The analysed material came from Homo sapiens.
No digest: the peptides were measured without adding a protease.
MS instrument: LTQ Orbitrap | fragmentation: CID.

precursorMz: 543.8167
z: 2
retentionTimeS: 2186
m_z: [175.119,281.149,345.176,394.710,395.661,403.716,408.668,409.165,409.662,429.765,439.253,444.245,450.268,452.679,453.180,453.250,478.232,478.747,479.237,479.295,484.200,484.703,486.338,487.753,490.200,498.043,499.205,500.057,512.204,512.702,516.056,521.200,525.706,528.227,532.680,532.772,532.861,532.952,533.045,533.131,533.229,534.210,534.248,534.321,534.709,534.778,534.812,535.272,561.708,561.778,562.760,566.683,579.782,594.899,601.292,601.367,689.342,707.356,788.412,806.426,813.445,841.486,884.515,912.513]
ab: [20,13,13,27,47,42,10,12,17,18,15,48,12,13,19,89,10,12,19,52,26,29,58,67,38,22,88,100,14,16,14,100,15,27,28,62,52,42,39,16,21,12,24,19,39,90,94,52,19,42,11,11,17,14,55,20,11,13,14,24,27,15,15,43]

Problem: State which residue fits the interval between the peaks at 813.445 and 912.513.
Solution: They sit 99.068 apart, and that matches valine (V) (residue mass 99.068).

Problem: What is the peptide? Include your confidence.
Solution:
1) EVTRDVIVR - 99%

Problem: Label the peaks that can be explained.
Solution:
534.81: p-H2O^2
486.34: y4
601.29: b5
479.30: y8^2
912.51: b8
813.45: b7
175.12: y1
601.37: y5
429.77: y7^2
841.49: y7-NH3
884.52: a8